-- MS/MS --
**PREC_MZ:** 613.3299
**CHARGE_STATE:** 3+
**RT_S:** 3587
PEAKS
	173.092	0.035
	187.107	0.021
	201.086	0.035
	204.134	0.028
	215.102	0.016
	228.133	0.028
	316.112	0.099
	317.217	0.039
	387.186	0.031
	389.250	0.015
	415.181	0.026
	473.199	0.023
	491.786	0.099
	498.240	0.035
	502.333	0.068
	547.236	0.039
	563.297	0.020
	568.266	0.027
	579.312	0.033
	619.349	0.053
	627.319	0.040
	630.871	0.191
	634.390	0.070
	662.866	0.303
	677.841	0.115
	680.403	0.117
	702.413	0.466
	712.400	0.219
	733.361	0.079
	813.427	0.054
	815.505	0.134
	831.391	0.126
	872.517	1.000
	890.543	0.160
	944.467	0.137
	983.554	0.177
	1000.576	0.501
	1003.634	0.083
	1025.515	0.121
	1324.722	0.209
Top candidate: AEDVVSSM[+15.9949]LAK[+57.0215]GFILGK 70%
Observed mass: 1836.968 Da
Peaks accounted for:
mz,ion
173.092,a2
187.107,y2-NH3
201.086,b2
204.134,y2
316.112,b3
317.217,y3
387.186,a4
415.181,b4
619.349,y11^2
630.871,y12-CH4SO^2
634.390,y6
662.866,y12^2
680.403,y13-CH4SO^2
712.400,y13^2
890.543,y8
1003.634,y9
1324.722,y12

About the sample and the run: The sample was prepared from Solanum tuberosum. Sample details: material: recombinant protein (GST-StBPA) in vitro kinase reaction; treatment: MBP-StBAK1 kinase domain. Digestion: trypsin. Data acquired on Q Exactive.